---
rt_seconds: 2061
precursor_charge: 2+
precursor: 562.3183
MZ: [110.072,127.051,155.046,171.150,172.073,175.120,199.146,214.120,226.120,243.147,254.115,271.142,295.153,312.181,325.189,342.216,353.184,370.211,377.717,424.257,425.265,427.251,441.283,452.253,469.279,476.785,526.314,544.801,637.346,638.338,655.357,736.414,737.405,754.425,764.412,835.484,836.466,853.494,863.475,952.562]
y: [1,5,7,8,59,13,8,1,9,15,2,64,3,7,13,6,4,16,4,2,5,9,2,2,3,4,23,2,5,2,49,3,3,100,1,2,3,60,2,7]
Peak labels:
H immonium 110.072
b2-NH3 155.046
int. VV-CO 171.150
b2 172.073
y1 175.120
int. VV 199.146
int. NV 214.120
a3 243.147
b3-NH3 254.115
b3 271.142
y2-NH3 295.153
y2 312.181
a4 342.216
b4-NH3 353.184
b4 370.211
y6²⁺ 377.717
y3 425.265
y7²⁺ 427.251
a5 441.283
b5-NH3 452.253
b5 469.279
y8²⁺ 476.785
y4 526.314
y5-H2O 637.346
y5 655.357
y6-H2O 736.414
y6-NH3 737.405
y6 754.425
y7-H2O 835.484
y7-NH3 836.466
y7 853.494
y8 952.562
Potential peptides:
1. GNVVVETLHR (confident, 99%)
Modified residues: none | Theoretical neutral mass: 1122.6146 Da | Precursor mass error: +6.7 ppm | Intensity explained: 93% | Taxon: Homo sapiens | Precursor neutral mass: 1122.622 Da | Stretches of unproven order: G1-N2

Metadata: Taxon: Homo sapiens. The peptides come from proteins digested with trypsin. Ion dissociation was performed by HCD.